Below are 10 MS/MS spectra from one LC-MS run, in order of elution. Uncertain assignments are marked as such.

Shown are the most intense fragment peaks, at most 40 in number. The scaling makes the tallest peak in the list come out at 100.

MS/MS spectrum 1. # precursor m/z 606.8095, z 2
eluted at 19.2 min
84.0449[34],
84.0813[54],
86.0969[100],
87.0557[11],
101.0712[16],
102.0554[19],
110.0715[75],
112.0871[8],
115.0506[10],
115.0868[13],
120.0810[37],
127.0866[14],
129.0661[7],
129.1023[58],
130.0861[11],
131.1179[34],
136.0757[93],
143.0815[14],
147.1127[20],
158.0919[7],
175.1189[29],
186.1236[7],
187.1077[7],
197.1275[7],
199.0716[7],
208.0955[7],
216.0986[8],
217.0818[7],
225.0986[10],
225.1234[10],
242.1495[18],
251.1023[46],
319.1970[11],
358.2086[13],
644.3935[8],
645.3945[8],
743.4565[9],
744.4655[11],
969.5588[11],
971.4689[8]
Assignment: LQYSDTSVATK
Estimated confidence: weak
Also possible: -
Measured neutral mass: 1211.604 Da
Peak assignments:
84.0449 → imm Q-NH3
84.0813 → imm K-NH3
86.0969 → imm L/I
101.0712 → imm Q
129.1023 → y1-H2O
130.0861 → y1-NH3
136.0757 → imm Y
147.1127 → y1
225.1234 → b2-NH3
242.1495 → b2
319.1970 → y3
971.4689 → y9

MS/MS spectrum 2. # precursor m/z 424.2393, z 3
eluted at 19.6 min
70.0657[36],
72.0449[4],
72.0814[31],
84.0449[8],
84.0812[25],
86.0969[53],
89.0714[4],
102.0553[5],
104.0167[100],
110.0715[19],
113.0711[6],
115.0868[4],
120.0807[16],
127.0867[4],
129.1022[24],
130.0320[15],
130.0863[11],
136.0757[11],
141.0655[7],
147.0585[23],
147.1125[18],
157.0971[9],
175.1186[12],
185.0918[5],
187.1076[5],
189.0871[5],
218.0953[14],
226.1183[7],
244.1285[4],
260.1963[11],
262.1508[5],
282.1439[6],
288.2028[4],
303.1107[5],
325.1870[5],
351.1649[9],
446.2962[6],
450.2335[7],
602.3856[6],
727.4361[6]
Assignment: STFLNVYSVLK
Estimated confidence: moderate
Also possible: -
Measured neutral mass: 1269.696 Da
Peak assignments:
72.0814 → imm V
84.0812 → imm K-NH3
86.0969 → imm L/I
120.0807 → imm F
129.1022 → y1-H2O
130.0863 → y1-NH3
136.0757 → imm Y
147.1125 → y1
189.0871 → b2
260.1963 → y2
446.2962 → y4

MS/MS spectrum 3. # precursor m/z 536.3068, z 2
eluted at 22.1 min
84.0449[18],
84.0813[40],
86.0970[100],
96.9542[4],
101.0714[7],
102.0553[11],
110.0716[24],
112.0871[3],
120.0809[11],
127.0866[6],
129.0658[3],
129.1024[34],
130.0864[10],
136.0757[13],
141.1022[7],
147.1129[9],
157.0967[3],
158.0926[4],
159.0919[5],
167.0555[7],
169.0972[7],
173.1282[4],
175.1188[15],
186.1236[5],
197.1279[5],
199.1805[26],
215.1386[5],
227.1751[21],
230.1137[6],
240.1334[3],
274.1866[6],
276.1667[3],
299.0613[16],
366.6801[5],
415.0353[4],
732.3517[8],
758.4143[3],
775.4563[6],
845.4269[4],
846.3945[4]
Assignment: ILLPASDQSK
Estimated confidence: weak
Also possible: -
Measured neutral mass: 1070.599 Da
Peak assignments:
84.0449 → imm Q-NH3
84.0813 → imm K-NH3
86.0970 → imm L/I
101.0714 → imm Q
129.1024 → y1-H2O
130.0864 → y1-NH3
147.1129 → y1
199.1805 → a2
227.1751 → b2
366.6801 → y7^2+
732.3517 → y7
845.4269 → y8

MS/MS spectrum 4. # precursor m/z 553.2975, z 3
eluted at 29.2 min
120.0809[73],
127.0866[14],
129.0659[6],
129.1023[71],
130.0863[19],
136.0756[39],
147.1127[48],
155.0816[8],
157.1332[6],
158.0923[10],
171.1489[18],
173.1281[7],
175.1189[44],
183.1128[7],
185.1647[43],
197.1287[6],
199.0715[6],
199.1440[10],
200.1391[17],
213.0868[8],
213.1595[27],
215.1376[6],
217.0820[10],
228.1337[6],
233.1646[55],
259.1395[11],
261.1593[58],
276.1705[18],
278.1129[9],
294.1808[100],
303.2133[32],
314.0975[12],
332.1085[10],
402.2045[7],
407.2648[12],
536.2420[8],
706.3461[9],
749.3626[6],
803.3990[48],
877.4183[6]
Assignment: IVVVDSELPGSGSDKR
Estimated confidence: strong
Also possible: -
Bonds covered: 5 of 15
Measured neutral mass: 1656.871 Da
Peak assignments:
158.0923 → y1-NH3
175.1189 → y1
185.1647 → a2
213.1595 → b2
303.2133 → y2
314.0975 → internal DSE-H2O
332.1085 → internal DSE
402.2045 → y8^2+
706.3461 → y7
803.3990 → y8

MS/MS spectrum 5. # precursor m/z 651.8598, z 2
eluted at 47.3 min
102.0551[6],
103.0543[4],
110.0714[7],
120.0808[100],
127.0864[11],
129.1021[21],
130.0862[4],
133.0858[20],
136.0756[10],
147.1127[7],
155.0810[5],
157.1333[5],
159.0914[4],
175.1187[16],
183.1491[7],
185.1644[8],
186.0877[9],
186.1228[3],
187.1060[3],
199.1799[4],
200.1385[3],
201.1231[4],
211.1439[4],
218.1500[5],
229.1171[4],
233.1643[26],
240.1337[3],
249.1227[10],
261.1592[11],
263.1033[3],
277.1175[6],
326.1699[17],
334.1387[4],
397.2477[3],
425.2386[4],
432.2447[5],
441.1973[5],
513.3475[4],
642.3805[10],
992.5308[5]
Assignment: FLANVDPIDVAK isolated at M+1
Estimated confidence: moderate
Also possible: -
Measured neutral mass: 1301.705 Da (M+1 peak)
Peak assignments:
120.0808 → imm F
129.1021 → y1-H2O
130.0862 → y1-NH3
147.1127 → y1
183.1491 → internal PI-CO
186.0877 → internal AN
200.1385 → y2-H2O
201.1231 → y2-NH3
211.1439 → internal PI
218.1500 → y2
229.1171 → internal ID
233.1643 → a2
261.1592 → b2
326.1699 → internal DPI
425.2386 → internal VDPI
432.2447 → y4
441.1973 → internal DPID
642.3805 → y6

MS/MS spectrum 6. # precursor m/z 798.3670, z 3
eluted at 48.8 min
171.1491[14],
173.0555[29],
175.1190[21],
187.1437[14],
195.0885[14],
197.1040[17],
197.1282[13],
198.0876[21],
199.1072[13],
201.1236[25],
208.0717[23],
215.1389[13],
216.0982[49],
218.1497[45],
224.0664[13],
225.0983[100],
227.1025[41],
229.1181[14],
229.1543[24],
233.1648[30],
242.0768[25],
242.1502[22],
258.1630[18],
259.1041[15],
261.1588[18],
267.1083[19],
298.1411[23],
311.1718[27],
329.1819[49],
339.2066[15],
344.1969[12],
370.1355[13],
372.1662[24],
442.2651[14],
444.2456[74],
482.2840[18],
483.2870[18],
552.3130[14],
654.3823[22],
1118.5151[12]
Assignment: unassigned
Measured neutral mass: 2392.079 Da

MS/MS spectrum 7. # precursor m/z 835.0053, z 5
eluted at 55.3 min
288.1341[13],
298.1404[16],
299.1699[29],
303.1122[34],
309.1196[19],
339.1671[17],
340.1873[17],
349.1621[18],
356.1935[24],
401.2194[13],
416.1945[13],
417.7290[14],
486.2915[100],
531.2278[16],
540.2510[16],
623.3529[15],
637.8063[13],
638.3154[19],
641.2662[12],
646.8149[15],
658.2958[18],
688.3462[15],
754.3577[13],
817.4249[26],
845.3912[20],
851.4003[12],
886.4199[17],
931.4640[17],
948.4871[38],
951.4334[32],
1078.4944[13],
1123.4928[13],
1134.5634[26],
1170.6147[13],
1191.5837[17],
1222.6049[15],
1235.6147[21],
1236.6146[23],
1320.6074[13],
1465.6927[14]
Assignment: no peptide assigned
Measured neutral mass: 4169.990 Da

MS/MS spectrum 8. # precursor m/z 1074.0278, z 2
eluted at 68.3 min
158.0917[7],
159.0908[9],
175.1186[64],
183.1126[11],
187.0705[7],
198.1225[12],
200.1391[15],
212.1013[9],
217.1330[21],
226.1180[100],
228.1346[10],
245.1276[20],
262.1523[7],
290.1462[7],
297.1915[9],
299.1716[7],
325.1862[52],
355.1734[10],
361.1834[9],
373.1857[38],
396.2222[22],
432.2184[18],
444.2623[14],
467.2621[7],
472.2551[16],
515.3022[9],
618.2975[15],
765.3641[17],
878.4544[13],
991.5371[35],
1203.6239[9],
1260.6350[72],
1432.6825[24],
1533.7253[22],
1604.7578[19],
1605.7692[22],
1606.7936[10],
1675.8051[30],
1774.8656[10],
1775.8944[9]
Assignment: no peptide assigned
Measured neutral mass: 2146.041 Da

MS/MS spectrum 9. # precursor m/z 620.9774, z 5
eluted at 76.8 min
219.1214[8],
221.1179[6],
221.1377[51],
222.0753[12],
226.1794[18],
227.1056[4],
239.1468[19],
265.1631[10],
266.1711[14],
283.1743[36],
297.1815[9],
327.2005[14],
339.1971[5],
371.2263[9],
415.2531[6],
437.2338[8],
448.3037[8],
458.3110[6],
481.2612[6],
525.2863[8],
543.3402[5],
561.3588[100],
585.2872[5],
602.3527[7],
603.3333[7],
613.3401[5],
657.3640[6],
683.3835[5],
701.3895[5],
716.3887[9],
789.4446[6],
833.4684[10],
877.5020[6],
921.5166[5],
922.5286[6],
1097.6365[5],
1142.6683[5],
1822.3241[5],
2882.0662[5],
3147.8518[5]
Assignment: unknown
Measured neutral mass: 3099.851 Da

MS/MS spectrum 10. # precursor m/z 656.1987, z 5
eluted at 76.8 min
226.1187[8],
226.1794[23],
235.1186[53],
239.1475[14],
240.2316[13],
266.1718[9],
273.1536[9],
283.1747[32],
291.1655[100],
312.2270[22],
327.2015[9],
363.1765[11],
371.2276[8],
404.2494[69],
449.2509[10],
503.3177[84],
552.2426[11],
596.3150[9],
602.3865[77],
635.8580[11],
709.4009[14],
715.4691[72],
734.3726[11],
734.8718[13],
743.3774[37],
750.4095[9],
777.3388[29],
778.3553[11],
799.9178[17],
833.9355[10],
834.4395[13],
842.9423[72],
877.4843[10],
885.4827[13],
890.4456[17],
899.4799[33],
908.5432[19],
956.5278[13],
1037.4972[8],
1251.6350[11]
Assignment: no peptide assigned
Measured neutral mass: 3275.957 Da
Part of the spectrum fits: AKPHTIFLPQHIDADLILVVLSGK/4 at m/z 657.13, with y3 291.1655, y4 404.2494, y5 503.3177, y6 602.3865, y7 715.4691

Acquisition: Enzyme used for proteolysis: trypsin. Peptides were fragmented with HCD.